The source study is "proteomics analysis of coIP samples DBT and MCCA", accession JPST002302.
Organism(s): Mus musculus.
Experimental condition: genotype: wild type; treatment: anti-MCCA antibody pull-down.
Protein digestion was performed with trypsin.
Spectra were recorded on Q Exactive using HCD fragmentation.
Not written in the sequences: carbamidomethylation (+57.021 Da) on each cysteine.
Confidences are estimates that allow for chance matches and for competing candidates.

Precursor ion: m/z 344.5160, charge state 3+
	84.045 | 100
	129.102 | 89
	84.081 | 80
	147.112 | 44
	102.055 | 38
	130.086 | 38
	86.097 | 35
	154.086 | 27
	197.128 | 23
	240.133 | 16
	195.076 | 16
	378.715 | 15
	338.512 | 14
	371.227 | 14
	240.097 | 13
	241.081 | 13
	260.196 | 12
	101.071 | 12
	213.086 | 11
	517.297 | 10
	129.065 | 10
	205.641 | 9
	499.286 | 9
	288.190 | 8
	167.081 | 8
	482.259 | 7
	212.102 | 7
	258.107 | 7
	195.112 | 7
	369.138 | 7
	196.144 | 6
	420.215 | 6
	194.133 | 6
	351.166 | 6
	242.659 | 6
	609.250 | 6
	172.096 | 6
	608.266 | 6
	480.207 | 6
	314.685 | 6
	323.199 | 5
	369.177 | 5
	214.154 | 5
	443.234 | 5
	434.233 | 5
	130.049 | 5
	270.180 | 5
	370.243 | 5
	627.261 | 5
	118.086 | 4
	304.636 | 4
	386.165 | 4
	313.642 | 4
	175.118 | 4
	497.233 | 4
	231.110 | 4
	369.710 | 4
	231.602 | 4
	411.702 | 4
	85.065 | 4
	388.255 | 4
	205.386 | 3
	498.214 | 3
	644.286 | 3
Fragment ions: 147.112: y1 +K; 260.196: y2 +I; 388.255: y3 +Q; 517.297: y4 +E; 323.199: y5^2+ +K; 258.107: b2 +QE; 644.286: b5 +EKE; 129.102: y1-H2O; 130.086: y1-NH3; 370.243: y3-H2O; 371.227: y3-NH3; 499.286: y4-H2O; 314.685: y5-NH3^2+; 378.715: y6-H2O^2+; 443.234: y7-H2O^2+; 240.097: b2-H2O; 241.081: b2-NH3; 369.138: b3-H2O; 497.233: b4-H2O; 498.214: b4-NH3; 627.261: b5-NH3; 313.642: b5-H2O^2+; 101.071: a1; 338.512: precursor-H2O^3+; 84.045: immonium E-H2O; 84.081: immonium K-NH3; 86.097: immonium L/I; 102.055: immonium E
Peptide: QEEKEQIK
Probability: 99%
Elemental formula: C43H74N12O17; Calculated mass: 1030.5295 Da; Backbone bonds with an ion: 6 of 7; Precursor neutral mass: 1030.526 Da; Order taken from the database: Q1-E2